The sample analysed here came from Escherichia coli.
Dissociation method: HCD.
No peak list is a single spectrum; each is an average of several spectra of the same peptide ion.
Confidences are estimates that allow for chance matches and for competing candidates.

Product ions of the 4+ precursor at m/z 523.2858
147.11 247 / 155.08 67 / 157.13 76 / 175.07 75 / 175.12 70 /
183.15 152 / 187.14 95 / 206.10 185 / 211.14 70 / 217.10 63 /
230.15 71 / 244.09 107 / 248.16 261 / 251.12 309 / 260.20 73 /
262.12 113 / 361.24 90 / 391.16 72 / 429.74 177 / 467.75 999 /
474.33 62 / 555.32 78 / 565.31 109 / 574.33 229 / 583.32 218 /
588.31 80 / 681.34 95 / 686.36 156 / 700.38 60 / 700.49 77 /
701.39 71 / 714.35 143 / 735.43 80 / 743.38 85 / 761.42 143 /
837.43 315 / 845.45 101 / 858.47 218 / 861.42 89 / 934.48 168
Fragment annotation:
* 251.12 = a2
* 248.16 = y2
* 147.11 = y1
* 361.24 = y3
* 735.43 = y13^2
* 700.49 = y6
* 391.16 = internal FNE
* 230.15 = y2-18
* 474.33 = y4
Best match: MFNEVHSIHGHTLLLITK
Match probability: 0.90
Other possibilities: none found
Modifications: none | Elemental formula: C95H152N26O25S | Calculated monoisotopic mass: 2089.1143 Da | Bonds covered: 6 of 17 | Protein's organism: Escherichia coli